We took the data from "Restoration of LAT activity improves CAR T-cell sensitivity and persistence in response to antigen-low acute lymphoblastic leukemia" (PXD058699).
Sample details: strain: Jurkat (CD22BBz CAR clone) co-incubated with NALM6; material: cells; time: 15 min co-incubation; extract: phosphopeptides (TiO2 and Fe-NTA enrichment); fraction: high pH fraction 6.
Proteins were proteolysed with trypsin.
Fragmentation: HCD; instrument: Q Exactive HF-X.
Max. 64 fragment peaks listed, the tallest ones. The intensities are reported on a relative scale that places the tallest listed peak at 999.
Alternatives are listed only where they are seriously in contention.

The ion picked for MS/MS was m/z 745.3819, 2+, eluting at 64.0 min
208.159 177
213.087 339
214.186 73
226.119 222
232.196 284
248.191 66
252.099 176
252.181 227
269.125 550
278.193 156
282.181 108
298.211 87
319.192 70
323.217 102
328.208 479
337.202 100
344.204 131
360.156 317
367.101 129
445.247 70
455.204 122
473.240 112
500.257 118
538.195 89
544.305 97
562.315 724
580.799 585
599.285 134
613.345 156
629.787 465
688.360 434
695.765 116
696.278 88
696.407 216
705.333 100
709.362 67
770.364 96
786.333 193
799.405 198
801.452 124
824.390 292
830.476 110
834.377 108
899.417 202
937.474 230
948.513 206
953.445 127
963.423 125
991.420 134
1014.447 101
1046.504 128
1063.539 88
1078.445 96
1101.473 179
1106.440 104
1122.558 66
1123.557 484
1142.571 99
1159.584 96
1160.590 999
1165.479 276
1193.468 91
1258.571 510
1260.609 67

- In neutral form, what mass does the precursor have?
  1488.749 Da = 2 × (m/z − 1.00728).

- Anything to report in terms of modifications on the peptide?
  Yep: a SILAC label on K1, phosphorylation on S8 and a SILAC label on K14.

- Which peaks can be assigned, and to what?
  208.159: y2, 213.087: int. PD, 214.186: b2-H2O, 226.119: int. PGA, 232.196: b2, 319.192: y3-H2O, 337.202: y3, 360.156: int. PDF, 473.240: int. PDFL, 544.305: y6-H2O, 562.315: y6, 580.799: y12-H3PO4++, 629.787: y12++, 688.360: y8-H3PO4, 786.333: y8, 830.476: b8-H3PO4, 899.417: y9, 948.513: y10-H3PO4, 1063.539: y11-H3PO4, 1160.590: y12-H3PO4, 1258.571: y12

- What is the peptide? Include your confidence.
  - K(+4)VPDFLGS(ph)PGAEGK(+4)	99%

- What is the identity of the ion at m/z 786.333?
  m/z: 786.333 | Ion: y8 | Description: the last 8 residues (GSPGAEGK), charge 1+

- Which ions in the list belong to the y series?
  y2, y3, y6, y8, y9 and y12.